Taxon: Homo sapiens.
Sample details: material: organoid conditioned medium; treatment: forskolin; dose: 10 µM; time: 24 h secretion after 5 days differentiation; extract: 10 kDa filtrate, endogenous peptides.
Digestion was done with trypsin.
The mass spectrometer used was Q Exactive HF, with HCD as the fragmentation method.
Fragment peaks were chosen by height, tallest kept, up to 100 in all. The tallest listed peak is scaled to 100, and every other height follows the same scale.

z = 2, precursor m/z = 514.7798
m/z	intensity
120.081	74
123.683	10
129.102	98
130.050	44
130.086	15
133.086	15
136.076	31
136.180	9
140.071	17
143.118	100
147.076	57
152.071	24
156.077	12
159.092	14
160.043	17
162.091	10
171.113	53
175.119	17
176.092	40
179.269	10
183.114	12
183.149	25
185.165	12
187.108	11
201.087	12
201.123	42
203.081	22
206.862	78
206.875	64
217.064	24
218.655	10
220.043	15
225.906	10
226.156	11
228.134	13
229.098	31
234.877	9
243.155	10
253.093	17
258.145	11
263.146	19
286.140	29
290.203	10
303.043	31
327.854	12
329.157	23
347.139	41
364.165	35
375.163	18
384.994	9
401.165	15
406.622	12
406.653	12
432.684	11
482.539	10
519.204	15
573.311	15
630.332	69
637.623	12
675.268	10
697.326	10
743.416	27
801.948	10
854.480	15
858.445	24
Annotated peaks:
147.076 → y1
573.311 → y6
630.332 → y7
743.416 → y8
858.445 → y9
171.113 → b2
286.140 → b3
130.050 → y1-NH3
228.134 → y2-H2O
143.118 → a2
258.145 → a3
Leading candidate: GLDLGGRGGVQ
ID confidence: very high, 99%
Mods: none | Elemental formula: C42H73N15O15 | Calculated monoisotopic mass: 1027.5411 Da | Intensity explained: 28% | Protein match: Neuroblast differentiation-associated protein AHNAK (AHNAK, Q09666) | Termini: one end was not made by the enzyme